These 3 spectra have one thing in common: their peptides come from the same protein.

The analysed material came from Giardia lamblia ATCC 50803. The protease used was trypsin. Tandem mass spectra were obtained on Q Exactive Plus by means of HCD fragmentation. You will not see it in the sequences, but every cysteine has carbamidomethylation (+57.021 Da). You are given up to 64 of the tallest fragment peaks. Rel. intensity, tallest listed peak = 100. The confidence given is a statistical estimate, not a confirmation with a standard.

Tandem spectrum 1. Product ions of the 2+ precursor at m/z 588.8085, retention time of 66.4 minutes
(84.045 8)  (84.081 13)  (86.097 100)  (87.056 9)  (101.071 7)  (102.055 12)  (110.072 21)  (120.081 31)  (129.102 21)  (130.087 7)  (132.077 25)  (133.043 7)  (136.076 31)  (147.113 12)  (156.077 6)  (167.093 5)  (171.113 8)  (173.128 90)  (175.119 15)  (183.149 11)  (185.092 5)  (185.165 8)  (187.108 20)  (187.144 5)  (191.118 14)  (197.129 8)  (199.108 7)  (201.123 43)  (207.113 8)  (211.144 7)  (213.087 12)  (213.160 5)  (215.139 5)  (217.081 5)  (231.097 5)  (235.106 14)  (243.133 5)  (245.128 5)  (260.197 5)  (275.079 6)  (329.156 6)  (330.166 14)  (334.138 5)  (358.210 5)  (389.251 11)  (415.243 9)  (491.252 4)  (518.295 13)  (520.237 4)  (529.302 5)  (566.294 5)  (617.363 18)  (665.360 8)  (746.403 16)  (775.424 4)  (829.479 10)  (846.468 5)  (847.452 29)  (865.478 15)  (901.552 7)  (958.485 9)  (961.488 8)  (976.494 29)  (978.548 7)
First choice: SLETEVETLR
Reliability: 99%
Peak annotations: Imm-E-H2O (84.045); Imm-L/I (86.097); Imm-E (102.055); a2 (173.128); y1 (175.119); internal TL-CO (187.144); internal TL-H2O (197.129); b2 (201.123); internal ET-H2O (213.087); internal TL (215.139); internal ET (231.097); internal LE (243.133); b3 (330.166); y3 (389.251); y4 (518.295); y5 (617.363); y6 (746.403); y7 (847.452); y8-H2O (958.485); y8 (976.494)

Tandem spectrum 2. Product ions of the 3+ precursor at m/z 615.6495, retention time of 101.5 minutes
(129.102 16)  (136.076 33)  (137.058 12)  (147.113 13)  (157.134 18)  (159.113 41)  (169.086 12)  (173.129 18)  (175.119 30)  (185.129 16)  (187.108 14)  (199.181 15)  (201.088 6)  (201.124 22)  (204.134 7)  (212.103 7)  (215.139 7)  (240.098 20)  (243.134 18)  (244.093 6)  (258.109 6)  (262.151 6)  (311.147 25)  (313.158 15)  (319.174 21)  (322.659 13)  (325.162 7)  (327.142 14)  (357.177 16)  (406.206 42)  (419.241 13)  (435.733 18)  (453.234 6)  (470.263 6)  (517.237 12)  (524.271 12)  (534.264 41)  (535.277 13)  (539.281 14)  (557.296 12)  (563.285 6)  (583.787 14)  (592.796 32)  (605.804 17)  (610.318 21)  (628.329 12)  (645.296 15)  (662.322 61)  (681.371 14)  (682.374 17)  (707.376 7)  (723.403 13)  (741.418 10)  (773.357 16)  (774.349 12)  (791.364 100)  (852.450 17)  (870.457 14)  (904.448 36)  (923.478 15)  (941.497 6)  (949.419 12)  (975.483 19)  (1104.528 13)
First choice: QDLLASIEAIEQQSGSR
Reliability: 99%
Peak annotations: internal LA-CO (157.134); internal SI-CO (173.129); y1 (175.119); internal LA (185.129); internal EA (201.088); internal SI (201.124); internal IE-CO (215.139); internal EQ-H2O (240.098); internal IE (243.134); b2 (244.093); internal EQ (258.109); y2 (262.151); y3 (319.174); y6-H2O²⁺ (322.659); b3 (357.177); y4 (406.206); b4-NH3 (453.234); b4 (470.263); y5-NH3 (517.237); b5-NH3 (524.271); y5 (534.264); b6-H2O (610.318); b6 (628.329); y6-NH3 (645.296); y6 (662.322); b7-H2O (723.403); b7 (741.418); y7-H2O (773.357); y7 (791.364); b8-H2O (852.450); b8 (870.457); y8 (904.448); b9-H2O (923.478); b9 (941.497); y9 (975.483); y10 (1104.528)

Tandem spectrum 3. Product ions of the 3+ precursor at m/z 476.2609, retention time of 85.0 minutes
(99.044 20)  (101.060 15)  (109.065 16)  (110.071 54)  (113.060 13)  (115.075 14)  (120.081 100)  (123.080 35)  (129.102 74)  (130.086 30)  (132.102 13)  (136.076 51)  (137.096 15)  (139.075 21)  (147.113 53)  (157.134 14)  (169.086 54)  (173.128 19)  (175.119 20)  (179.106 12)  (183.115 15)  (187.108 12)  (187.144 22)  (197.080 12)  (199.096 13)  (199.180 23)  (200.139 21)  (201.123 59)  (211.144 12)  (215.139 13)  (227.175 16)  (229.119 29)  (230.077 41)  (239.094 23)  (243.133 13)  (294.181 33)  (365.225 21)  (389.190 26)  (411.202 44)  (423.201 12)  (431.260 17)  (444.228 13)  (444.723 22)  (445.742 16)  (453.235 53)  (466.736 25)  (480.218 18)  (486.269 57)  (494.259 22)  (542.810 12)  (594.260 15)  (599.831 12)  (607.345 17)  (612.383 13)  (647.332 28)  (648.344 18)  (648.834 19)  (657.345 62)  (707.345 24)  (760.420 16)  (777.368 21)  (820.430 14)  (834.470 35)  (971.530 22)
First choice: IDNLHNILEAFK
Reliability: 99%
Peak annotations: Imm-H (110.071); Imm-F (120.081); y1-H2O (129.102); y1-NH3 (130.086); y1 (147.113); y3²⁺ (183.115); internal IL-CO (199.180); a2 (201.123); internal LE-CO (215.139); internal IL (227.175); b2 (229.119); internal DN (230.077); internal LE (243.133); y2 (294.181); internal DNLH (480.218); y8²⁺ (486.269); y4 (494.259); y9²⁺ (542.810); y10²⁺ (599.831); y5 (607.345); y11-H2O²⁺ (648.344); y11-NH3²⁺ (648.834); y11²⁺ (657.345); b6 (707.345); b7 (820.430); y7 (834.470); y8 (971.530)

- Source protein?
  Uncharacterized protein (GL50803_0016342, A8BES0, Giardia intestinalis).